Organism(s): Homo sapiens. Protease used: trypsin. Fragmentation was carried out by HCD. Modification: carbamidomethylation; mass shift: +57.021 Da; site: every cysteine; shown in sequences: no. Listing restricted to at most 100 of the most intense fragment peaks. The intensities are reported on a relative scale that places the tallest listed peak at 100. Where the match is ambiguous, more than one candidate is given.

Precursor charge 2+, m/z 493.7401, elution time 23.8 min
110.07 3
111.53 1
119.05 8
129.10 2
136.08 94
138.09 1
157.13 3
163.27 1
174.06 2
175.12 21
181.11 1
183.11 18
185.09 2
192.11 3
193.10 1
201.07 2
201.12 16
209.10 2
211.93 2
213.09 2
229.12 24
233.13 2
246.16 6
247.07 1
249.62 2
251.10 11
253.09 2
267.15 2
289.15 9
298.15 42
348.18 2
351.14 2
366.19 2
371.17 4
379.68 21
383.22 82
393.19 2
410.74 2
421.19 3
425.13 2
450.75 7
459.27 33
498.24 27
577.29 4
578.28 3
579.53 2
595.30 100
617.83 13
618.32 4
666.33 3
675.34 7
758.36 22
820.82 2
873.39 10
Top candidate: LDYPDHAR (confident)
Share of listed intensity explained: 78%
Measured neutral mass: 985.466 Da
Peaks accounted for:
Imm-H	110.07
Imm-Y	136.08
y1+	175.12
internal-HA-CO	181.11
internal-PD-CO	185.09
a2+	201.12
internal-HA	209.10
internal-PD	213.09
b2+	229.12
y2+	246.16
y4++	249.62
internal-DH	253.09
y5-H2O++	289.15
y5++	298.15
y3-NH3+	366.19
y6-NH3++	371.17
y6++	379.68
y3+	383.22
internal-PDHA	421.19
y4+	498.24
y5-H2O+	577.29
y5-NH3+	578.28
y5+	595.30
y6+	758.36
y7+	873.39